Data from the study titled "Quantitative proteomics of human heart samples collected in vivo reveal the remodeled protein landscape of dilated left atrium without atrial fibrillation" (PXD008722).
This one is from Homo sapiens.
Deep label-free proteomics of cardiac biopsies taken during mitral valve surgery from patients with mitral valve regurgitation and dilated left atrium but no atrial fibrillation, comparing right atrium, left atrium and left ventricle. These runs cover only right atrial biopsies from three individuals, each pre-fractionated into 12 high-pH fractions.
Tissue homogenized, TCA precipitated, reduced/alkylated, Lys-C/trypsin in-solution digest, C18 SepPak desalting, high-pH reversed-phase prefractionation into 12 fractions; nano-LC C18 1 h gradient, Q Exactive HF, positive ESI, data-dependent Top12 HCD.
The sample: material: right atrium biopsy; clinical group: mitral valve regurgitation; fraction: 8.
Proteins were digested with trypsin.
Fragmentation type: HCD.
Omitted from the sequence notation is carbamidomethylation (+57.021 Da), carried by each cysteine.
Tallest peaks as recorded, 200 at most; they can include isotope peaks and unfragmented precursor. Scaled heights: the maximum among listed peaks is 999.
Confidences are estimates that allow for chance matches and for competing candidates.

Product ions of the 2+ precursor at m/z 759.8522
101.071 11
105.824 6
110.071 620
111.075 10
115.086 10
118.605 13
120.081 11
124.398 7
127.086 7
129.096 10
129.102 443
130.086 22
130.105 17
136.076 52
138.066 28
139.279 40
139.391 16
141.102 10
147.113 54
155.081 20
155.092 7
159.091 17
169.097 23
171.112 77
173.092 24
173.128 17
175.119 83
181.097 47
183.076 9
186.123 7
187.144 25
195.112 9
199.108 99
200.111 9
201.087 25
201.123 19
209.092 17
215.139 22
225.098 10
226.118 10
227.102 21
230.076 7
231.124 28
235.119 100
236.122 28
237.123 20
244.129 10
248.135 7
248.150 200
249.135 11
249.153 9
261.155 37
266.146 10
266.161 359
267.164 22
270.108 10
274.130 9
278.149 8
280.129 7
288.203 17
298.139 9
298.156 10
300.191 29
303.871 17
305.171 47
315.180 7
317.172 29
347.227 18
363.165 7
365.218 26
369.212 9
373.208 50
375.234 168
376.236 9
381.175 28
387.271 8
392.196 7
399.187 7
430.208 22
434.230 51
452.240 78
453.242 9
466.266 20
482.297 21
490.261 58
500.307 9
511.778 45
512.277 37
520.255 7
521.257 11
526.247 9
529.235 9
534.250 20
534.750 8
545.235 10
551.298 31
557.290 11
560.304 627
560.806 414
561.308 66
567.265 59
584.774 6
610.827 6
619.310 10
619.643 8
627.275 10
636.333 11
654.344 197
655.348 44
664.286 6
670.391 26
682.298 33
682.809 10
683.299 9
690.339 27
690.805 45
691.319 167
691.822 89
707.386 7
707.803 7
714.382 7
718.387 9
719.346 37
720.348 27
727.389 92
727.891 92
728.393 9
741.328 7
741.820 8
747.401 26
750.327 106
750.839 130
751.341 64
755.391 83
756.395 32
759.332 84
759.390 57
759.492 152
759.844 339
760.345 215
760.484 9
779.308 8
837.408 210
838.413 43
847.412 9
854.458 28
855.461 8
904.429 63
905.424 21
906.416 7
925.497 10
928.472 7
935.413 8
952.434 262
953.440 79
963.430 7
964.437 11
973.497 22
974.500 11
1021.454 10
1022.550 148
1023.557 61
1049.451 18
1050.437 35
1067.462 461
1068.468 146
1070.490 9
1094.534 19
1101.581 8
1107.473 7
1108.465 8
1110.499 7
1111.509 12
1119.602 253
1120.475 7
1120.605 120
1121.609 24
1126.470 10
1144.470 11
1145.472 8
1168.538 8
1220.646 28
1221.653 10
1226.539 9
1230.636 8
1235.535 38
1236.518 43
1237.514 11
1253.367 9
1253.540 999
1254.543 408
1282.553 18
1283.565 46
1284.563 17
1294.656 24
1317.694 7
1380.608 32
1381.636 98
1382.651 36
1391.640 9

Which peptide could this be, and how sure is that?
#1 HKWN(deam)DFAEDSLR (confidence 99%)

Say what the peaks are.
[(110.071, "imm(H)"), (111.075, "imm(H) 13C"), (120.081, "imm(F)"), (159.091, "imm(W)"), (173.092, "int. AE-CO"), (173.128, "int. SL-CO"), (175.119, "y1+"), (183.076, "int. AE-H2O"), (201.087, "int. AE"), (201.123, "int. SL"), (248.150, "b2-H2O+"), (249.135, "b2-NH3+"), (249.153, "b2-H2O+ 13C"), (266.161, "b2+"), (267.164, "b2+ 13C"), (288.203, "y2+"), (315.180, "int. KW"), (375.234, "y3+"), (376.236, "y3+ 13C"), (430.208, "int. KWN(deam)"), (434.230, "b3-H2O+"), (452.240, "b3+"), (453.242, "b3+ 13C"), (490.261, "y4+"), (545.235, "int. KWN(deam)D"), (567.265, "b4+"), (627.275, "y10++"), (664.286, "b5-H2O+"), (682.298, "b5+"), (682.809, "y11-NH3++"), (683.299, "b5+ 13C"), (690.339, "y6+"), (691.319, "y11++"), (691.822, "y11++ 13C"), (750.839, "parent-H2O++"), (751.341, "parent-H2O++ 13C"), (837.408, "y7+"), (838.413, "y7+ 13C"), (935.413, "y8-NH3+"), (952.434, "y8+"), (953.440, "y8+ 13C"), (1049.451, "y9-H2O+"), (1050.437, "y9-NH3+"), (1067.462, "y9+"), (1068.468, "y9+ 13C"), (1144.470, "b9+"), (1145.472, "b9+ 13C"), (1235.535, "y10-H2O+"), (1236.518, "y10-NH3+"), (1237.514, "y10-NH3+ 13C"), (1253.540, "y10+"), (1254.543, "y10+ 13C"), (1381.636, "y11+"), (1382.651, "y11+ 13C")]

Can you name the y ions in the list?
y1, y2, y3, y4, y6, y7, y8, y9, y10 and y11.

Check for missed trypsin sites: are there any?
1 missed, following K2.

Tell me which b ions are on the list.
b2, b3, b4, b5 and b9.